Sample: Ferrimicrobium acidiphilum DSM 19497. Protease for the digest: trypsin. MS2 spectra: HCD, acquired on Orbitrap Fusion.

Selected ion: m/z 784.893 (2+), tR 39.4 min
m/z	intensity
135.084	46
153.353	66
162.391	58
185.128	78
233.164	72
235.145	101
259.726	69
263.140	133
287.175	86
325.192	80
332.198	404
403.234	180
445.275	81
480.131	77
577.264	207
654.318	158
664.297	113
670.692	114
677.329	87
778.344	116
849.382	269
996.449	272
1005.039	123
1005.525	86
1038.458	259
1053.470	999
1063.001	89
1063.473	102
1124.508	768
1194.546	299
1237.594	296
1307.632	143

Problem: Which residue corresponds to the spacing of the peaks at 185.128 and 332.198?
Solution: The residue mass of phenylalanine (F) is 147.068, which matches the gap of 147.070.

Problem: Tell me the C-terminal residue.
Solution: K, lysine.

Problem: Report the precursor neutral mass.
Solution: 1567.771 Da, found by subtracting 1.00728 from the m/z and multiplying the difference by 2.

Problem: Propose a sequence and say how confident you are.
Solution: LAFLAGFANSPDSMK
Confidence: 0.99

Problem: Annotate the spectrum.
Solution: y5 (577.264) | y6 (664.297) | y7 (778.344) | y8 (849.382) | y9 (996.449) | y10 (1053.470) | y11 (1124.508) | y12 (1237.594) | b2 (185.128) | b3 (332.198) | internal AFLA (403.234)

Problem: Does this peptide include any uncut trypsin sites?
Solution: No missed sites.

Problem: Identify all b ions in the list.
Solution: b2 and b3.

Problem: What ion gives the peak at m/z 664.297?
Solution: m/z 664.297, ion y6, the last 6 residues (SPDSMK), charge 1+.

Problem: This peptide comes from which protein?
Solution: Catabolite control protein A (ccpA1, A0A0D8FRZ4), residues 194 to 208.